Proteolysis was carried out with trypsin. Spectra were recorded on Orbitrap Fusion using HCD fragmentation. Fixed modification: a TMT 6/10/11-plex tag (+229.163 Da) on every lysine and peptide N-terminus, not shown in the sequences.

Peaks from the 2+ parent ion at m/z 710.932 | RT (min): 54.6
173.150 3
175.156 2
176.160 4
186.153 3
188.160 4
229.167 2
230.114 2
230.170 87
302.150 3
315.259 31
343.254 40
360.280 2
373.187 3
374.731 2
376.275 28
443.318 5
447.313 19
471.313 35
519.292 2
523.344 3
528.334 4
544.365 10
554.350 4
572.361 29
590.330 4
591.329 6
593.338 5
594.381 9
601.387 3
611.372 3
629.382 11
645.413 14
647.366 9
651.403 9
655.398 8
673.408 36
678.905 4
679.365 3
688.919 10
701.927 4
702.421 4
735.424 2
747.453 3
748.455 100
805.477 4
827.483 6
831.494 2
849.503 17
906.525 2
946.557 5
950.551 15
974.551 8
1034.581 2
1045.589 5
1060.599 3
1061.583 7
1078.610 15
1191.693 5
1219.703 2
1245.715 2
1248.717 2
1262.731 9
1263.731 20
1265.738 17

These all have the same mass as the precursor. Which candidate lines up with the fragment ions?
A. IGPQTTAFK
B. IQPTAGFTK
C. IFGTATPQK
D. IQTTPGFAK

D
Matched b and y ion counts: 7 for A, 6 for B, 5 for C and 16 for D.

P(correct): 0.99
Ion assignments:
  748.455 y5
  230.170 intact tag
  343.254 b1
  673.408 b4
  471.313 b2
  315.259 a1
  572.361 b3
  376.275 y1
  447.313 y2
  849.503 y6
  950.551 y7
  1078.610 y8
  645.413 a4
  544.365 a3
  594.381 y3
  651.403 y4
  655.398 b4-H2O
  974.551 b7
  1061.583 y8-NH3
  827.483 b6
  443.318 a2
  1045.589 b8
  946.557 a7
  554.350 b3-H2O
  702.421 precursor-NH3^2
  701.927 precursor-H2O^2
  302.150 internal-PGF
  373.187 internal-PGFA
  1060.599 y8-H2O
  374.731 y5^2
  230.114 internal-QT
  831.494 y6-H2O